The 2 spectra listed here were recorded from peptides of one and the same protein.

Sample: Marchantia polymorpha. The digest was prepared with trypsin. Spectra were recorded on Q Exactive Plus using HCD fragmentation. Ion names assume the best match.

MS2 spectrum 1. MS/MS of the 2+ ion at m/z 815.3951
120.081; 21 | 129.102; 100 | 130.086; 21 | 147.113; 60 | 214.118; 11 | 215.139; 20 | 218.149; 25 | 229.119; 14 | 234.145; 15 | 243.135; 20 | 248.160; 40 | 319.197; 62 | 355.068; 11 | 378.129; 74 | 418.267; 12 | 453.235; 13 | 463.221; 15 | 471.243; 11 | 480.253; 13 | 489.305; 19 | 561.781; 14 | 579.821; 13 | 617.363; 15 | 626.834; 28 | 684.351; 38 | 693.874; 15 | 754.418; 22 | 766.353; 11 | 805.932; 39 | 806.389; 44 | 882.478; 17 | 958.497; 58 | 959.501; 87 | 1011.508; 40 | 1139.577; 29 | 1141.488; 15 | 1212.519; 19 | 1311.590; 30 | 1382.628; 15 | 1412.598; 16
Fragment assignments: imm(F) 120.081, y1-H2O 129.102, y1-NH3 130.086, y1 147.113, DL internal 229.119, y2 248.160, y3 319.197, b3 378.129, y4 418.267, y5 489.305, y10-NH3 2+ 561.781, y6 617.363, y11 2+ 626.834, y12 2+ 684.351, y7 754.418, prec-H2O 2+ 806.389, y8 882.478, y10 1139.577, b9 1141.488, b10 1212.519, b11 1311.590, b12 1382.628
Rank 1: FDDLQEQHQAVATK
Reliability: almost certain, 99%
Other candidates: n/a

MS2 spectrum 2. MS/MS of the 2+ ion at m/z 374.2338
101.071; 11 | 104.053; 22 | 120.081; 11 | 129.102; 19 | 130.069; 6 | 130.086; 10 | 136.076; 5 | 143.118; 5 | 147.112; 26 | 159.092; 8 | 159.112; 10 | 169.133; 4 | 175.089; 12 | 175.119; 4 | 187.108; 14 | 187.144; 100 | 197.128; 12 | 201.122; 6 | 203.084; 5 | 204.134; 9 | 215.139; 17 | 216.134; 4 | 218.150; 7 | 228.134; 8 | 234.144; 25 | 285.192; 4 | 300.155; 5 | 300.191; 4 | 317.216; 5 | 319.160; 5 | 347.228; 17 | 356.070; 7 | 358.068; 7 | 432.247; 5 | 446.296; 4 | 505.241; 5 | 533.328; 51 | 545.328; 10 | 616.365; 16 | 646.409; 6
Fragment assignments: y1-H2O 129.102, y1-NH3 130.086, y1 147.112, SV-CO internal 159.112, SV internal 187.108, a2 187.144, b2-H2O 197.128, LS internal 201.122, b2 215.139, y2-H2O 216.134, y2 234.144, LSV internal 300.191, y3 347.228, y4 446.296, y5 533.328, y6 646.409
Rank 1: TLSVLSK
Reliability: almost certain, 99%
Other candidates: n/a

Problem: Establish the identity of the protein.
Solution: Conserved oligomeric Golgi complex subunit 3 (AXG93_4022s1100, A0A176VZ63).

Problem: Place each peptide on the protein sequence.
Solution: FDDLQEQHQAVATK (78-91), TLSVLSK (450-456).

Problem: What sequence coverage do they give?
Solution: They account for 21 of the protein's 720 residues (3%).